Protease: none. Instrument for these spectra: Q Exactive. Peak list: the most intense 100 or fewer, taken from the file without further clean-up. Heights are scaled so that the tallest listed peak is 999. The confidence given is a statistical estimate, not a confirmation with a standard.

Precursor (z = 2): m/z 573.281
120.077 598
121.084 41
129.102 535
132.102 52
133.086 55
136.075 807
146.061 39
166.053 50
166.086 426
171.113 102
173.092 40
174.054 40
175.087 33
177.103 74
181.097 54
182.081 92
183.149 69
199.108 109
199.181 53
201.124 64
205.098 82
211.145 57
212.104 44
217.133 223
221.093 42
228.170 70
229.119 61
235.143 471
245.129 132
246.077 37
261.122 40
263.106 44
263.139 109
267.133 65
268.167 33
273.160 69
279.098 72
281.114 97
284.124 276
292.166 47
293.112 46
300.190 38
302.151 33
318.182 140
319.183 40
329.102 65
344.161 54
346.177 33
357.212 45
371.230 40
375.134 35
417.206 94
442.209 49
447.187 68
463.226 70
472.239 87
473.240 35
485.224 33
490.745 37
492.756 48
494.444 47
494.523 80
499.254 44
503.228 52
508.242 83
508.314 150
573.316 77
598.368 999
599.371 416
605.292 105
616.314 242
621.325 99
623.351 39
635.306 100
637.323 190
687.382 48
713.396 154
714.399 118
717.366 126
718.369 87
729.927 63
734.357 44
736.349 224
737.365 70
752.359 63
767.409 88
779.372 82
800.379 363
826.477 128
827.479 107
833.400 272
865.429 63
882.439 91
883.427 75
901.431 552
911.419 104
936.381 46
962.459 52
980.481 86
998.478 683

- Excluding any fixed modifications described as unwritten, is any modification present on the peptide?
  No, none.

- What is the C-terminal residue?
  Phenylalanine, written F.

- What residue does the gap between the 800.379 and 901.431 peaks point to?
  Gap 101.052: threonine (T), residue mass 101.048.

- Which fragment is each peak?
  136.08 → imm(Y)
166.09 → y1
217.13 → a2
245.13 → b2
263.11 → y2-H2O
281.11 → y2
318.18 → a3
319.18 → a3 isotope
346.18 → b3
357.21 → int KDL
442.21 → y7-H2O++
472.24 → int KDLD
473.24 → int KDLD isotope
490.75 → b8++
508.24 → int TYKD
605.29 → int PTYKD
637.32 → b5
734.36 → b6-H2O
752.36 → b6
800.38 → y6
865.43 → b7
883.43 → y7-H2O
901.43 → y7
962.46 → b8-H2O
980.48 → b8
998.48 → y8

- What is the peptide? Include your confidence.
  FPTYKDLDF
Confidence in the match: 99%